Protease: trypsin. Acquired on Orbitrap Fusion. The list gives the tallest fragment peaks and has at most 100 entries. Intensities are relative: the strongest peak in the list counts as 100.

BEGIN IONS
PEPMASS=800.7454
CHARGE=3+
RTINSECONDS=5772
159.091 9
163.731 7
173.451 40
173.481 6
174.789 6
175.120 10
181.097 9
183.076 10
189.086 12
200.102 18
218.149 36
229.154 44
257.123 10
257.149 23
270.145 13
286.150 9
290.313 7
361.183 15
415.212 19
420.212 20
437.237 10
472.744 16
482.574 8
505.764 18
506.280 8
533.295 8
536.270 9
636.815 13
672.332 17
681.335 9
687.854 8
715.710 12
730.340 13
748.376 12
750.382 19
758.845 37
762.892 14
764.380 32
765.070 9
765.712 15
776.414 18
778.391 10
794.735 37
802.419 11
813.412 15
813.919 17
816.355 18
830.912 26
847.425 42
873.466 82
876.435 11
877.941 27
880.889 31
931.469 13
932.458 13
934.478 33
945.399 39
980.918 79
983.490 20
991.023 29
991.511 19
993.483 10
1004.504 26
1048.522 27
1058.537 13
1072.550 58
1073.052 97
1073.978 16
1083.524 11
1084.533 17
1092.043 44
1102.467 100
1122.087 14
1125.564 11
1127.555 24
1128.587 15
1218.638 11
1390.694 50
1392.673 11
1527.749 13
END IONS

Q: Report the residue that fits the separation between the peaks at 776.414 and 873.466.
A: gap=97.052; residue=proline (P); residue mass=97.053

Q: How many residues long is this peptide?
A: Length: 22 residues.

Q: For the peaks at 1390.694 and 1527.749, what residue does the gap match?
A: Delta = 137.055; match: histidine (H) (residue mass 137.059).

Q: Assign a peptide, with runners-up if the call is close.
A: ERPSITYPLAFDHPGSITAEAK, 99%

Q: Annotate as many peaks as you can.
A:
| m/z | ion |
|---|---|
| 873.47 | y9 |
| 1390.69 | b12 |
| 1092.04 | b20++ |
| 847.43 | b7 |
| 794.74 | prec-H2O+++ |
| 218.15 | y2 |
| 764.38 | b13++ |
| 1127.56 | b21++ |
| 983.49 | b18-NH3++ |
| 415.21 | b7-H2O++ |
| 776.41 | y8 |
| 505.76 | y10++ |
| 672.33 | y13++ |
| 472.74 | b8++ |
| 1128.59 | b10 |
| 636.82 | y12++ |
| 1527.75 | b13 |
| 932.46 | b17-H2O++ |
| 876.44 | b16-NH3++ |
| 1125.56 | y11 |
| 1083.52 | b20-NH3++ |
| 993.48 | y10-NH3 |
| 437.24 | y9++ |
| 286.15 | b2 |
| 681.34 | internal-PLAFDH |